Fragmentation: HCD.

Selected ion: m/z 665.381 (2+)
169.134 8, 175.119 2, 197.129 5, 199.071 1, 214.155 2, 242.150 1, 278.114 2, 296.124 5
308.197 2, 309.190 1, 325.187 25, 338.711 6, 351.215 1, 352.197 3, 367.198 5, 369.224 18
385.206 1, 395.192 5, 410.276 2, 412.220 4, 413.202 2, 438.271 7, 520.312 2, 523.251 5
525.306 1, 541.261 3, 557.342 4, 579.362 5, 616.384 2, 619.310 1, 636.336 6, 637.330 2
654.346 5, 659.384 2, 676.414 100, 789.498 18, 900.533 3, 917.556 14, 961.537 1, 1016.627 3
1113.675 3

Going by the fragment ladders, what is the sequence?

For precursor m/z 665.381 and charge 2+: neutral mass 1328.747 Da.

The y ladder begins at 19.018 (water plus a proton) and is read from the C-terminus:
y1 175.119: +156.101 = R
y3 369.224: +194.105 = a gap consistent with P + P
y5 579.362: +210.138 = a gap consistent with L/I + P
y6 676.414: +97.052 = P
y7 789.498: +113.084 = L/I
y8 917.556: +128.058 = Q
y9 1016.627: +99.071 = V
y10 1113.675: +97.048 = P
End of the y ladder to MH+: 216.08 = a gap consistent with D + T, or E + S

The b series is read from the N-terminus and starts from a proton (1.007):
b(n) 413.202: +412.195 = a gap, left open
b(n) 541.261: +128.059 = Q
b(n) 654.346: +113.085 = L/I
b(n) 961.537: +307.191 = a gap, left open
From the last b ion to the whole peptide (MH+, less water): 350.21 = a gap, left open

Combined: [gap 216.08]PVQLP[gap 210.138][gap 194.105]R. These steps give only the mass of each gap. I and L are not distinguished.

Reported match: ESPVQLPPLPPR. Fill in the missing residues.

The gap of 216.08 is ES, calculated 216.075.
The gap of 210.138 is PL, calculated 210.137.
The gap of 194.105 is PP, calculated 194.106.
Its calculated mass is 1328.745 Da, and the precursor gives 1328.747.

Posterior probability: 99%
Peak assignments:
  676.414 y6
  325.187 internal-PVQ
  369.224 y3
  789.498 y7
  917.556 y8
  169.134 internal-PV-CO
  438.271 internal-PVQL
  338.711 y6^2
  636.336 b6-H2O
  395.192 b4-H2O
  579.362 y5
  654.346 b6
  523.251 b5-H2O
  197.129 internal-PV
  296.124 b3-H2O
  557.342 y10^2
  412.220 internal-SPVQ
  1113.675 y10
  900.533 y8-NH3
  541.261 b5
  1016.627 y9
  352.197 y3-NH3
  214.155 internal-QL-CO
  659.384 y6-NH3
  175.119 y1
  308.197 internal-LPP
  413.202 b4
  199.071 b2-H2O
  961.537 b9
  385.206 a4
  351.215 y3-H2O
  242.150 internal-QL